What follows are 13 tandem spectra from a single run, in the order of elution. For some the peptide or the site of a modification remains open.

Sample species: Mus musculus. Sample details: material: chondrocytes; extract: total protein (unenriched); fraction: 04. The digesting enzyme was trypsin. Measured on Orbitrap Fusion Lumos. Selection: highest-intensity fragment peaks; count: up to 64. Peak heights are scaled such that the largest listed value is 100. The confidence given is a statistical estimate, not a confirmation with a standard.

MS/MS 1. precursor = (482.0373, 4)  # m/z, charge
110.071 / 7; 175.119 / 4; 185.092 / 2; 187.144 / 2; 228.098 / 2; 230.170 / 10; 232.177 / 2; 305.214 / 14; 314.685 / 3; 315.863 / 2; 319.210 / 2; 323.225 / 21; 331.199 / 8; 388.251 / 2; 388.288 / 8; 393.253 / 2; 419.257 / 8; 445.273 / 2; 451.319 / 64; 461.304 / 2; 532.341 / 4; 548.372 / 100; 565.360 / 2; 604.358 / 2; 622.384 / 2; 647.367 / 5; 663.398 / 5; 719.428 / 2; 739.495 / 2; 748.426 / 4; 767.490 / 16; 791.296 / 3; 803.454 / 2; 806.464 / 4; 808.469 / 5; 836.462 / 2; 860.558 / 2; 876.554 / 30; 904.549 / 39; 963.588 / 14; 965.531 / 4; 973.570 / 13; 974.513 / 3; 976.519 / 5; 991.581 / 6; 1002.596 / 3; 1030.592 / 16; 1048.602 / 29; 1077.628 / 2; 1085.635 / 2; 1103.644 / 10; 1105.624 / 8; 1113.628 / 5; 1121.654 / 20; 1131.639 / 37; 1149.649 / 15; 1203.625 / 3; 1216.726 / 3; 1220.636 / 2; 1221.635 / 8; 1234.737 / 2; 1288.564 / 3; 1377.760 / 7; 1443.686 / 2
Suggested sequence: [+304.2071]-NFNRALELNPK[+304.2071] picked at isotope +1 - probable
Chemical formula: C74[13C]14H144N20[15N]4O23 | Protein match: Protein O-mannosyl-transferase TMTC3 (Tmtc3, Q8BRH0)
Peak annotations:
548.372: y2
451.319: y1
904.549: y5
1131.639: b7-18
1149.649: b7
305.214: whole tag
419.257: b1
808.469: a4
1002.596: b6-18
388.251: y4^2
836.462: b4

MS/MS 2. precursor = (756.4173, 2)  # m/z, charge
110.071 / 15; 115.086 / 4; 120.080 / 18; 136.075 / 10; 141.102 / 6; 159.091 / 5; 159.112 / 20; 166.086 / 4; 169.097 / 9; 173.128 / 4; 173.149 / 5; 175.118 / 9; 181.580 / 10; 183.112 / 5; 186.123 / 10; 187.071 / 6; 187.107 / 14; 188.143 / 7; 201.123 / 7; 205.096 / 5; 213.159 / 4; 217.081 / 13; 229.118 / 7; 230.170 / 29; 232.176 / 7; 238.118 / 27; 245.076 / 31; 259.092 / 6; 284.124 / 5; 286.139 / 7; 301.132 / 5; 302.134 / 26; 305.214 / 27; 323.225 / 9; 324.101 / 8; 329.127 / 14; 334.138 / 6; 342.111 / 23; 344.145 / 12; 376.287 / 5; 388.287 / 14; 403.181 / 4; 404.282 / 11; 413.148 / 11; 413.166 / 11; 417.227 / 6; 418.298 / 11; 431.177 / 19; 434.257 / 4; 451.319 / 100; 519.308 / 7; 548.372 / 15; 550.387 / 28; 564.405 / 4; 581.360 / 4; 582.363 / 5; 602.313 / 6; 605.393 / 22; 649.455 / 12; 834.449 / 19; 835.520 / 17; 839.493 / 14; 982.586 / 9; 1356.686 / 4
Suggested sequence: SVDEVFGEVVK[+304.2071] - secure
Chemical formula: C62[13C]7H111N13[15N]2O22 | Protein match: UMP-CMP kinase (Cmpk1, Q9DBP5)
Peak annotations:
451.319: y1
550.387: y2
305.214: whole tag
302.134: b3
159.112: a2
431.177: b4
120.080: imm. F
835.520: y5
187.107: b2
344.145: int VDE
649.455: y3
413.166: b4-18
982.586: y6
169.097: b2-18
286.139: int GEV
334.138: int FGE
284.124: b3-18
403.181: a4

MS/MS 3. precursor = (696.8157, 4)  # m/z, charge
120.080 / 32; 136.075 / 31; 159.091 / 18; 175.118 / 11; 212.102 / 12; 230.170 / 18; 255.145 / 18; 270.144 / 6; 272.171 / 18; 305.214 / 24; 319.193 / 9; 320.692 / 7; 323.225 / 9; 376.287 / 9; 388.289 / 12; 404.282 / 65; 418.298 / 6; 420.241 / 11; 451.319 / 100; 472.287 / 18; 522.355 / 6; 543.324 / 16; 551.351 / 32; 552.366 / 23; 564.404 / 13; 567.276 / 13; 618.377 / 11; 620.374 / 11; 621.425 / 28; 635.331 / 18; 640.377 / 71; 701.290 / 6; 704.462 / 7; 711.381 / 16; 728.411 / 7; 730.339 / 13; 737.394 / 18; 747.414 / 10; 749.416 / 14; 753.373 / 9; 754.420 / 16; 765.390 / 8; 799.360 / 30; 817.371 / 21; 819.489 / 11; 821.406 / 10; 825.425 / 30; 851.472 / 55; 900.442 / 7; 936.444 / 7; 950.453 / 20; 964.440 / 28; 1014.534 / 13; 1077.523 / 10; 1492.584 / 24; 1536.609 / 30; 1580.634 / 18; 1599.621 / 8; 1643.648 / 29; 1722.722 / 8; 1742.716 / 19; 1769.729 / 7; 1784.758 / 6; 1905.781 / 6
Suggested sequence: [+304.2071]-VFC[+57.0215]NMETGETC[+57.0215]VYPNPATVPR with a calcium ion in place of two protons (+37.947 Da); the site is not settled - probable
Protein match: Collagen alpha-1(II) chain (Col2a1, P28481)
Peak annotations:
640.377: y6
404.282: b1
851.472: y8
120.080: imm. F
551.351: b2
136.075: imm. Y
825.425: b4
305.214: whole tag
272.171: y2
255.145: y2-17
472.287: y4
737.394: y7-17
754.420: y7
543.324: y5
711.381: b3
1014.534: y9
175.118: y1
376.287: a1
320.692: y6^2
270.144: int PAT

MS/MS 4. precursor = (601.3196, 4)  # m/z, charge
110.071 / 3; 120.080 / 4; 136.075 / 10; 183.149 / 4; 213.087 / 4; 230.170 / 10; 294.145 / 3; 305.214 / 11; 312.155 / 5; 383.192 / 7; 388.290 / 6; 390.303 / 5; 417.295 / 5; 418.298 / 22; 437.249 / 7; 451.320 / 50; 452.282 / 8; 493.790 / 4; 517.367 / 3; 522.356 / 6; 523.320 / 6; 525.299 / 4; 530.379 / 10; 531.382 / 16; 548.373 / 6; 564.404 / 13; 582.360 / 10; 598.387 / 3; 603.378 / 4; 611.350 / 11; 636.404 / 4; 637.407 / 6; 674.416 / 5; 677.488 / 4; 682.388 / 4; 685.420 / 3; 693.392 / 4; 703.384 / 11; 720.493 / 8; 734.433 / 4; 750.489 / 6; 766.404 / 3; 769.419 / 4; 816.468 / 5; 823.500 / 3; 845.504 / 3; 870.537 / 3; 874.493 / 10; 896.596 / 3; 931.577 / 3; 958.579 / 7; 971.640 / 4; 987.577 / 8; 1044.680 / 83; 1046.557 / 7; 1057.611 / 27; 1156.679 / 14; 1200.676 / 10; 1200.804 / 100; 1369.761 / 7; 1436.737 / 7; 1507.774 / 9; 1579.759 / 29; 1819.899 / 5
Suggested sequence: [+304.2071]-ILAQDGEGQPIDIQMK[+304.2071] + a calcium ion in place of two protons (+37.947 Da) (site open) - uncertain
Peak annotations:
451.320: y1
1579.759: b12
418.298: b1
531.382: b2
305.214: whole tag
582.360: y2
390.303: a1
693.392: y3-17
823.500: y4
845.504: b5

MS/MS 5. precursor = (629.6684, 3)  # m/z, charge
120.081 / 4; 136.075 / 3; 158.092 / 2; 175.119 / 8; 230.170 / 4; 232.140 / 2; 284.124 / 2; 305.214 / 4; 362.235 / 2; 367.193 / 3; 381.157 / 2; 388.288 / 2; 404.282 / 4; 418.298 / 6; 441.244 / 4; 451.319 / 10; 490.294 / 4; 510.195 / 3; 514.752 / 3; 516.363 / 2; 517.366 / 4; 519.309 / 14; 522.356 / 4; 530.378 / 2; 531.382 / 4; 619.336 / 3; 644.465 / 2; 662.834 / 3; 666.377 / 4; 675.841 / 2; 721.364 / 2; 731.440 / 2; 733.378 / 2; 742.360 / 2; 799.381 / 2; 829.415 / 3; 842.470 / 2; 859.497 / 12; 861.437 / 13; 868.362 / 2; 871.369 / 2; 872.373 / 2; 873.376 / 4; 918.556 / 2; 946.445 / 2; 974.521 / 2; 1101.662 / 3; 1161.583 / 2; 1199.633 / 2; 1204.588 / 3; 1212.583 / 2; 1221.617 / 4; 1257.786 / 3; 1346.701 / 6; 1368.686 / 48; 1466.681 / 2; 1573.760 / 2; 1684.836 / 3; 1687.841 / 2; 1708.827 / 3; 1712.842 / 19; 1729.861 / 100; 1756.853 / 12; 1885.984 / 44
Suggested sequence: [+304.2071]-VDFPQDQLATLTGR with a sodium ion in place of a proton (+21.982 Da) (unlocalised) - probable
Protein match: Malate dehydrogenase, mitochondrial (Mdh2, P08249)
Peak annotations:
1368.686: y12
519.309: b2
859.497: y8
175.119: y1
305.214: whole tag
404.282: b1
120.081: imm. F
1221.617: y11
666.377: b3
1204.588: y11-17
510.195: int FPQD[+21.9819]
742.360: y13^2
675.841: y12-18^2
1466.681: y13-17
158.092: y1-17
842.470: y8-17
731.440: y7
232.140: y2

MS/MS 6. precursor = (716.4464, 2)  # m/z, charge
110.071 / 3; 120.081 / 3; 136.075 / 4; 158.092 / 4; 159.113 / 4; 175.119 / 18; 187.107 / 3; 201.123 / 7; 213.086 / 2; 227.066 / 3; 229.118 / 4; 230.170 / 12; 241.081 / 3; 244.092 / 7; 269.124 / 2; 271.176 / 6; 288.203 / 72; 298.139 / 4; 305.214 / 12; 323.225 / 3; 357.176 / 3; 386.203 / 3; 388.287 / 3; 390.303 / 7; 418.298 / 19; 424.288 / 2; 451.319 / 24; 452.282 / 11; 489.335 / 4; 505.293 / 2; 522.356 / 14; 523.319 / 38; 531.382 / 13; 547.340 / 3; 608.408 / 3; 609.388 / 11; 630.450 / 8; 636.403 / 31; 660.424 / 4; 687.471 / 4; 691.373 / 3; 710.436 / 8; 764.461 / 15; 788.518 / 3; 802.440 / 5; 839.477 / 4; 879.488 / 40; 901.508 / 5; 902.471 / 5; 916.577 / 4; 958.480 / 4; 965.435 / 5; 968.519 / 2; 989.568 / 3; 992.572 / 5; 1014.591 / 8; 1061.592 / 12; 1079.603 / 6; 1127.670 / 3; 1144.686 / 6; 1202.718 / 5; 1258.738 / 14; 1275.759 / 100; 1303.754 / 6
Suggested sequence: [+304.2071]-LLVGTQIDLR - secure
Chemical formula: C58[13C]7H115N15[15N]2O18 | Protein match: Cell division control protein 42 homolog (Cdc42, P60766)
Peak annotations:
288.203: y2
418.298: b1
175.119: y1
531.382: b2
305.214: whole tag
1014.591: y9
630.450: b3
390.303: a1
271.176: y2-17
1144.686: b8
802.440: y7
901.508: y8
687.471: b4
158.092: y1-17
916.577: b6
357.176: int QID
788.518: b5
386.203: y3-17
1127.670: b8-17

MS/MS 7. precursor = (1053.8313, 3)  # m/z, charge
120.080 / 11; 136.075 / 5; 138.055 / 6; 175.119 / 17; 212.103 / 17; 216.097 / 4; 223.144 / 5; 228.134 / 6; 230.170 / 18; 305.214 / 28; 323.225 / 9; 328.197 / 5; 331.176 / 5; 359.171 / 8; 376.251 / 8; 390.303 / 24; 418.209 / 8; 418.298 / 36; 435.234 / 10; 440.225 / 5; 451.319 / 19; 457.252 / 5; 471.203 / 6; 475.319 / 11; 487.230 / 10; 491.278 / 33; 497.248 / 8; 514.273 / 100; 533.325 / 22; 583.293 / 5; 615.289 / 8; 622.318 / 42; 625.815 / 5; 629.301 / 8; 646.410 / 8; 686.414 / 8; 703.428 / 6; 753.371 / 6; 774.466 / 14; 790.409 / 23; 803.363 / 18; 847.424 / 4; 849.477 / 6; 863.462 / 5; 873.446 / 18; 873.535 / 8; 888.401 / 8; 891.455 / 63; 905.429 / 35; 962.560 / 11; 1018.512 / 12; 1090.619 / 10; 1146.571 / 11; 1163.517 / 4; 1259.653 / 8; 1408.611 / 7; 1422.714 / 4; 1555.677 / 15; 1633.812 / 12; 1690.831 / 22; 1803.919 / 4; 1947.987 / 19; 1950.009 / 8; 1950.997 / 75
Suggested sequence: [+304.2071]-ADMPATPNFQQVFASSC[+57.0215]TVSSN[+0.9840]GPGQR - secure
Chemical formula: C127[13C]7H208N36[15N]2O46S2 | Protein match: Tensin-3 (Tns3, Q5SSZ5)
Peak annotations:
514.273: y5
891.455: b6
622.318: b3
491.278: b2
305.214: whole tag
790.409: b5
873.446: b6-18
803.363: y8
175.119: y1
212.103: int GPG
1555.677: y15
120.080: imm. F
487.230: int PNFQ
359.171: int PNF
497.248: y5-17
629.301: y6
615.289: int PNFQQ
376.251: b1
1408.611: y14
457.252: y4
440.225: y4-17
863.462: a6
1163.517: y11

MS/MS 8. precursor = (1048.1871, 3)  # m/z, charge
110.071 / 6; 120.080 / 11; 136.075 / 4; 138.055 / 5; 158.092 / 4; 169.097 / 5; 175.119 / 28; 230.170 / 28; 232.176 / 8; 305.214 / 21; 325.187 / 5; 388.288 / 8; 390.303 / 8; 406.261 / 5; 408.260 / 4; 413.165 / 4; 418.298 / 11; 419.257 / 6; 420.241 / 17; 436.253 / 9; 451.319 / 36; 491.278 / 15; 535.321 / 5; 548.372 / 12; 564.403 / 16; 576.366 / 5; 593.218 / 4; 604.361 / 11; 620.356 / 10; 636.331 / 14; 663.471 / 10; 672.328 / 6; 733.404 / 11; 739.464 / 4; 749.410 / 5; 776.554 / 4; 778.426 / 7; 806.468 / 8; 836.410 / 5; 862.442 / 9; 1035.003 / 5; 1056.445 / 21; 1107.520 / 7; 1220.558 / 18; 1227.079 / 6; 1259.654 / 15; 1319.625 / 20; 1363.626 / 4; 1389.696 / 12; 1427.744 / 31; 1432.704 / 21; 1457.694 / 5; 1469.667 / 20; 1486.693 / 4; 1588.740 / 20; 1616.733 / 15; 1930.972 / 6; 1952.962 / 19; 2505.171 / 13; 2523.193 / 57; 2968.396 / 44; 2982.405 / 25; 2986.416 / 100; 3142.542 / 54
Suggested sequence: [+304.2071]-LSDASPAEDEQFVPAPLNVAETSSSVR with a sodium ion in place of a proton (+21.982 Da) (unlocalised) - uncertain
Peak annotations:
2523.193: y24
3142.542: prec
1427.744: y14
175.119: y1
305.214: whole tag
1469.667: b11
1319.625: y25^2
1588.740: a12
1616.733: b12
1259.654: y12
636.331: y6
2505.171: y24-18
418.298: b1
120.080: imm. F
620.356: b3
390.303: a1
778.426: b5
1930.972: y18
325.187: int PLN
836.410: y8
158.092: y1-17

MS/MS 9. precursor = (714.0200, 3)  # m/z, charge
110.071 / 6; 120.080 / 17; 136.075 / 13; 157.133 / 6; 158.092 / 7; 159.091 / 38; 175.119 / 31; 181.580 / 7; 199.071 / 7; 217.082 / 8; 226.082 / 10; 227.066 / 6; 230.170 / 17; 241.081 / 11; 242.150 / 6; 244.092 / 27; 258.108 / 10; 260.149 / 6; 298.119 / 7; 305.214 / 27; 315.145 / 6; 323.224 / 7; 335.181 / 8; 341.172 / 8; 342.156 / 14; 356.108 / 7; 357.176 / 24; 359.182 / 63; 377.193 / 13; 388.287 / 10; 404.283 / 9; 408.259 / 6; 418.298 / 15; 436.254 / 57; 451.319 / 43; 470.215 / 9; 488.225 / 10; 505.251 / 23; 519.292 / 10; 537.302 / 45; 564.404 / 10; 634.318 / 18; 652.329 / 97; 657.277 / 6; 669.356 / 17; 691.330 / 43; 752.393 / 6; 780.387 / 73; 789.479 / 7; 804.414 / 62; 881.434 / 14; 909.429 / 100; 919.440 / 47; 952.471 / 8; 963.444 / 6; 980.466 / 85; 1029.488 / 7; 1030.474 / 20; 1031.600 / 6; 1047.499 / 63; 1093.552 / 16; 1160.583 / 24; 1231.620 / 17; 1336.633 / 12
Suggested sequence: [+304.2071]-MTDQEAIQDLWQW[+15.9949]R - probable
Chemical formula: C88[13C]7H143N23[15N]2O29S | Protein match: Nucleophosmin (Npm1, Q61937)
Peak annotations:
909.429: b5
652.329: b3
980.466: b6
780.387: b4
1047.499: y7
359.182: y2-18
804.414: y5
436.254: b1
919.440: y6
537.302: b2
691.330: y4
159.091: imm. W
175.119: y1
305.214: whole tag
244.092: int DQ
357.176: int IQD
1160.583: y8
505.251: y3
1030.474: y7-17
634.318: b3-18
1231.620: y9
1093.552: b7
881.434: a5
377.193: y2
1336.633: b9
258.108: int QE
488.225: y3-17
519.292: b2-18
952.471: a6
217.082: int TD
1029.488: y7-18
158.092: y1-17
199.071: int TD-18
315.145: int WQ
752.393: a4
408.259: a1
963.444: b6-17
242.150: int IQ

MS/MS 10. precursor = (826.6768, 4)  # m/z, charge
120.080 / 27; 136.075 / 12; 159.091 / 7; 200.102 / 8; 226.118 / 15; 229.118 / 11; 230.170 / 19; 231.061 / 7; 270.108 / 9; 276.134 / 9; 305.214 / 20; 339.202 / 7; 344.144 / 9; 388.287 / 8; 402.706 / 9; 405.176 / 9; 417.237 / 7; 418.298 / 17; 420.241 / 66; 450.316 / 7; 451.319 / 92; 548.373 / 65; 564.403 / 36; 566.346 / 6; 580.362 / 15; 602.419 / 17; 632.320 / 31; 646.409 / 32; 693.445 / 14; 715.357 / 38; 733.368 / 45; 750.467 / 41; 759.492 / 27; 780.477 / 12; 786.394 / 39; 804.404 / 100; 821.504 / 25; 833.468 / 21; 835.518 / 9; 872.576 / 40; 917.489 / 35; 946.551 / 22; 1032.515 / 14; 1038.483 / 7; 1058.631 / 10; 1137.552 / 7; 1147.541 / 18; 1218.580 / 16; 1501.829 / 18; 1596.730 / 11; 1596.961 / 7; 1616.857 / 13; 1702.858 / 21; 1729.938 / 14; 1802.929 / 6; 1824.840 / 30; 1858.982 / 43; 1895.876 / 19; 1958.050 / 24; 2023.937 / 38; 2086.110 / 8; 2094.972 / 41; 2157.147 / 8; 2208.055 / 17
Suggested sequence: [+304.2071]-DPDTAIDDAQVELDAQALFQAGELK[+304.2071] and a sodium ion in place of a proton (+21.982 Da), position not fixed by the fragments - probable
Protein match: Annexin A5 (Anxa5, P48036)
Peak annotations:
804.404: b5
451.319: y1
420.241: b1
733.368: b4
1858.982: y14
750.467: y4
2094.972: b17
786.394: b5-18
715.357: b4-18
2023.937: b16
564.403: y2
917.489: b6
632.320: b3
1824.840: b14
120.080: imm. F
821.504: y5
1958.050: y15
305.214: whole tag
1895.876: b15
1147.541: b8
2208.055: b18
1218.580: b9
1729.938: y13
693.445: y3
1032.515: b7
1616.857: y12
229.118: int ID
344.144: int IDD
276.134: int FQ
200.102: int AQ
2157.147: y17
2086.110: y16
231.061: int DD

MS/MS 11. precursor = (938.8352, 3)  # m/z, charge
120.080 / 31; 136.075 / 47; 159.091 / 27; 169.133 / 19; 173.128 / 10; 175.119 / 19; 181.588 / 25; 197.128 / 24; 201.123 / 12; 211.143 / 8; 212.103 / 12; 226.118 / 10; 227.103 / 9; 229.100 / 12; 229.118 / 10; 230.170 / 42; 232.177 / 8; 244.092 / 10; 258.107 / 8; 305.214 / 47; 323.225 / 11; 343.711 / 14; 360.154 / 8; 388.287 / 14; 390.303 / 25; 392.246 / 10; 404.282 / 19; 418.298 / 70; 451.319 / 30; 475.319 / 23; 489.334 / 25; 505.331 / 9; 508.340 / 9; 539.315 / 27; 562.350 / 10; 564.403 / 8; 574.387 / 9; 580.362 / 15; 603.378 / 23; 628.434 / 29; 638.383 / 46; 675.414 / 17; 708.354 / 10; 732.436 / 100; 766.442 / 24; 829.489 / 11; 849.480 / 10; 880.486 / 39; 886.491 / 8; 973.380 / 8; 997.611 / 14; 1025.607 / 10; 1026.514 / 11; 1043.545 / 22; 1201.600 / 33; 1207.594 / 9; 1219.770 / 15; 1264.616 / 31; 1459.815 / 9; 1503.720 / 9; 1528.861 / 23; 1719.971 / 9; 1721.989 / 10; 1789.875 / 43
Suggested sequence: [+304.2071]-LAWGPPVPPMSLGGEGDRPSLTLY - probable
Chemical formula: C123[13C]7H201N29[15N]2O36S | Protein match: Gem-associated protein 5 (Gemin5, Q8BX17)
Peak annotations:
732.436: b4
418.298: b1
136.075: imm. Y
305.214: whole tag
1789.875: y17
1264.616: y12
159.091: imm. W
390.303: a1
489.334: b2
675.414: b3
997.611: a7
829.489: b5
1025.607: b7
244.092: int GGE
849.480: y7
1207.594: y11

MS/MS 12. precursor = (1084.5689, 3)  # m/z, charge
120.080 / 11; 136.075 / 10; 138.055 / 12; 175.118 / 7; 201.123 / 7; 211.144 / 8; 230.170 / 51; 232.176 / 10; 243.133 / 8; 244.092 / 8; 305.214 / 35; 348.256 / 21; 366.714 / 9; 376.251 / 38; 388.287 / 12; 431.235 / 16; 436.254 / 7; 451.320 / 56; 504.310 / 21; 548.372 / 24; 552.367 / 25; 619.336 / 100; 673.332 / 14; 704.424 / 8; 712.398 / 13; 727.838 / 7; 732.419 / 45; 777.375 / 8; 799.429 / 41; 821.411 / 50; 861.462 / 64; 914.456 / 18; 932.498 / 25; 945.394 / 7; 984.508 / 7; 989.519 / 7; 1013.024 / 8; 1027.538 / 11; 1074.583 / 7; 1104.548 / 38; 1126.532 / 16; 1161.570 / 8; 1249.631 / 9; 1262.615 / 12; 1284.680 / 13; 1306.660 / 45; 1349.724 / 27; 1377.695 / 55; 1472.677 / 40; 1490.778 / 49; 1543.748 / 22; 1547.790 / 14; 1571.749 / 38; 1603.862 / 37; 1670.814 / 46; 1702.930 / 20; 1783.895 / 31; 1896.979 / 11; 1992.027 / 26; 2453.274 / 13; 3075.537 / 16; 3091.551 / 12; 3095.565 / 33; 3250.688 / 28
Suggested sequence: unassigned

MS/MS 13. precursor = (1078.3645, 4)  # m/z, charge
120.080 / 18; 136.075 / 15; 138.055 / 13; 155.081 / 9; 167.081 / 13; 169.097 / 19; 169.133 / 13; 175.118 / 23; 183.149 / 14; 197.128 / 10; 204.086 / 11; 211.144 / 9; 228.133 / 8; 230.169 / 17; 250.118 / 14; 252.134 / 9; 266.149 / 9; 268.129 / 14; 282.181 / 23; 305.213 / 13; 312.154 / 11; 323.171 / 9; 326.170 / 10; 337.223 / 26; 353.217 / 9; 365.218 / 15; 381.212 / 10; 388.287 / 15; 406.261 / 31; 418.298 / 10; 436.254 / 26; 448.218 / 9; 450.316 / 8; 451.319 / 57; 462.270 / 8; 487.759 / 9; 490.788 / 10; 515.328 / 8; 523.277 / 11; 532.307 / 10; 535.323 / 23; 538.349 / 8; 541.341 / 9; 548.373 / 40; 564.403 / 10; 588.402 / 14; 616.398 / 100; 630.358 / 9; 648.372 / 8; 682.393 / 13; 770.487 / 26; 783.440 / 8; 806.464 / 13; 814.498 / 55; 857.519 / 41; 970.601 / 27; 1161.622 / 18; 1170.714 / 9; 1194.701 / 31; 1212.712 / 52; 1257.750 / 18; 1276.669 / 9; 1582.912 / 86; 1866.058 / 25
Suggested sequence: [+304.2071]-TPIPTPSTLPALATVSEPPGPLPSVPVESSLLSGVVQVLR picked at isotope +3 - probable
Chemical formula: C190[13C]7H329N45[15N]2O59
Peak annotations:
616.398: b3
1582.912: y15
814.498: b5
1212.712: b9
857.519: y8
406.261: b1
1194.701: b9-18
970.601: y9
770.487: y7
1866.058: y18
175.118: y1
282.181: int LPA
169.097: int PA
1257.750: y12
365.218: int PGPL
588.402: a3
183.149: int PI-28
305.213: whole tag
169.133: int VP-28
326.170: int PVE
381.212: int PSVP
197.128: int VP
211.144: int PI
155.081: int PG
353.217: int PALA
252.134: int PPG
1170.714: y11
462.270: int PPGPL
515.328: y4
228.133: int VQ
783.440: y15-17^2